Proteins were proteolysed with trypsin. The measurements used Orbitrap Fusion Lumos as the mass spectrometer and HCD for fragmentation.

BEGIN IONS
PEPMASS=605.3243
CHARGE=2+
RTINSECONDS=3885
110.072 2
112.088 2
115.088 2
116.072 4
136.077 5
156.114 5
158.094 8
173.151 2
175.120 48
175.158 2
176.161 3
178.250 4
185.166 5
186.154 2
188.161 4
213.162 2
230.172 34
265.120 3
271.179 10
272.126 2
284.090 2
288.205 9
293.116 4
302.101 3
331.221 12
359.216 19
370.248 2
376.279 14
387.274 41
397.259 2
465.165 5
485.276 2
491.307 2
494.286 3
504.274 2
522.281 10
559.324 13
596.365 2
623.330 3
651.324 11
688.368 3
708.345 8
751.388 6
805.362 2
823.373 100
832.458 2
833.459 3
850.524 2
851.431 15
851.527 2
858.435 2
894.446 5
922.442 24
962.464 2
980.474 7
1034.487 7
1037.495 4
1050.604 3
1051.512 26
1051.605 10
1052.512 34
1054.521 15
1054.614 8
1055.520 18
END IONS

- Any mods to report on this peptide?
  Yes - a TMT 6/10/11-plex tag on the N-terminus.

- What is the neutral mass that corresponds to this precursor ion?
  M = (m/z − 1.00728) × 2 = 1208.634 Da.

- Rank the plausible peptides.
  [+229.1629]-EYEGDVIR
Conf.: 99%
Also possible: none found

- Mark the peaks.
  * 112.088 = R-NH3 immonium
* 136.077 = Y immonium
* 158.094 = y1-NH3
* 175.120 = y1
* 185.166 = VI-CO internal
* 213.162 = VI internal
* 230.172 = tag ion
* 265.120 = YE-CO internal
* 271.179 = y2-NH3
* 272.126 = GDV internal
* 284.090 = EGD-H2O internal
* 288.205 = y2
* 293.116 = YE internal
* 302.101 = EGD internal
* 331.221 = a1
* 359.216 = b1
* 370.248 = y3-NH3
* 387.274 = y3
* 465.165 = YEGD internal
* 485.276 = y4-NH3
* 494.286 = a2
* 504.274 = b2-H2O
* 522.281 = b2
* 559.324 = y5
* 623.330 = a3
* 651.324 = b3
* 688.368 = y6
* 708.345 = b4
* 805.362 = b5-H2O
* 823.373 = b5
* 851.431 = y7
* 894.446 = a6
* 922.442 = b6

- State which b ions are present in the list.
  b1, b2, b3, b4, b5 and b6.

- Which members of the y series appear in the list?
  y1, y2, y3, y5, y6 and y7.

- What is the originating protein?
  2-isopropylmalate synthase (leuA, Q24PE3), residues 371 to 378.

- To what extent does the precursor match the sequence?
  Referenced to the computed m/z of 605.3193, the error is +8.3 ppm.